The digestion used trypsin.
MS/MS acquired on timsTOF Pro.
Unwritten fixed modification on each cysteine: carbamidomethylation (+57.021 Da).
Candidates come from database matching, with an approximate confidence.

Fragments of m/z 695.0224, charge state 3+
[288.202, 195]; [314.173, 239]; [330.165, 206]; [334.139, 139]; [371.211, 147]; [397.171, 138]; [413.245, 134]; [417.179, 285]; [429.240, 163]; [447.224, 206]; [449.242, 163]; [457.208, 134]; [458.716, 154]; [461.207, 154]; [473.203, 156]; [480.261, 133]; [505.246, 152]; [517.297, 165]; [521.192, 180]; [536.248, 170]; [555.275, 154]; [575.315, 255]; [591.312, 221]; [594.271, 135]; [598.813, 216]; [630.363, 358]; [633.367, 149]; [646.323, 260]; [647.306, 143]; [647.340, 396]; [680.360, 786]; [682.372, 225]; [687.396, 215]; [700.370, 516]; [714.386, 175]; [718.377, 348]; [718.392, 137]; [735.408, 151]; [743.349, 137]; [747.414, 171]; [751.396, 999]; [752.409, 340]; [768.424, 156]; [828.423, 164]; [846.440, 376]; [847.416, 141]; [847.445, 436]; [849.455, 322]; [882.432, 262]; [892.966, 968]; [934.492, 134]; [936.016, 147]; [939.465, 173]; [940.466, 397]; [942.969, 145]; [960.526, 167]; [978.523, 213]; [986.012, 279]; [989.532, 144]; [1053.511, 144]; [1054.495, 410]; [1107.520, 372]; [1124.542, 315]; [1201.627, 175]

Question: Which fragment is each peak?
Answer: 334.139 internal DFA; 429.240 b4; 447.224 internal LDFA; 517.297 y4; 647.340 b6; 680.360 y5; 700.370 b7-H2O; 718.377 b7; 751.396 y6; 828.423 b8-H2O; 846.440 b8; 882.432 y7; 939.465 y8; 1053.511 y9; 1107.520 y10-NH3; 1124.542 y10; 1201.627 b12

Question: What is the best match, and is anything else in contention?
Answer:
- TVLDFAAQIANGMAYLEQK - high

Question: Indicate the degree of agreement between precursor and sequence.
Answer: A theoretical m/z of 695.0225 puts the error at -0.1 ppm.

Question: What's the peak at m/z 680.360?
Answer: It is y5 at m/z 680.360: the last 5 residues (YLEQK), charge 1+.

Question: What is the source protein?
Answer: Tyrosine-protein kinase (EDS130_LOCUS1071, A0A813N109, Adineta ricciae), residues 387 to 405 (not unique: other genes encoding it, 2).

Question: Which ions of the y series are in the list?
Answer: y4, y5, y6, y7, y8, y9 and y10.